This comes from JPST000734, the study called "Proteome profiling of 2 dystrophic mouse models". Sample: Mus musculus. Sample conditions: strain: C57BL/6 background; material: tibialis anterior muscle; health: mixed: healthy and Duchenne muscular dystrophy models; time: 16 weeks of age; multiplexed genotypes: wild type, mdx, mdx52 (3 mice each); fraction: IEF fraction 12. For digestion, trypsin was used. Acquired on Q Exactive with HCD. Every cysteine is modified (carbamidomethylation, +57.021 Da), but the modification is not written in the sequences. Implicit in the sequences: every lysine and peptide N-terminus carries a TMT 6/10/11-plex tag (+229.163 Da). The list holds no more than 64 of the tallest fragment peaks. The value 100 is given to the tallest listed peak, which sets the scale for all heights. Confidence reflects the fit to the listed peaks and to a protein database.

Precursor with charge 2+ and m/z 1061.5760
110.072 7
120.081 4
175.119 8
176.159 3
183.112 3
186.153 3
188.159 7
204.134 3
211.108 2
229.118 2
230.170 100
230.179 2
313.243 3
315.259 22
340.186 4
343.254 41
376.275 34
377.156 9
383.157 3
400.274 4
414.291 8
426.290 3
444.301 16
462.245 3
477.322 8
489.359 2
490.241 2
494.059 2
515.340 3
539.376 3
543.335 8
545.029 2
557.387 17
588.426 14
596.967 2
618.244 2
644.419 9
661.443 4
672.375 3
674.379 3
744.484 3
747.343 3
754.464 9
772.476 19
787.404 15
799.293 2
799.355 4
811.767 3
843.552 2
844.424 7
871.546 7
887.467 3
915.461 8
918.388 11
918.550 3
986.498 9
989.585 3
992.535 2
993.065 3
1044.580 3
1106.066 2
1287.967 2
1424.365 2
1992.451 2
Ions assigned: 376.275 y1, 588.426 y3, 918.550 y7, 989.585 y8, 343.254 b1, 414.291 b2, 543.335 b3, 672.375 b4, 787.404 b5, 844.424 b6, 915.461 b7, 986.498 b8, 315.259 a1, 515.340 a3, 887.467 a7, 120.081 immonium F, 230.170 whole tag
Likeliest peptide: IAEEN[Deamidated]GAAFAGGTDLVK 98%
Precursor mass error: +0.7 ppm; Backbone bonds with an ion: 12 of 16; Source protein: Large ribosomal subunit protein uL1m (Mrpl1, Q99N96); Residues: 174-190; Precursor neutral mass: 2121.137 Da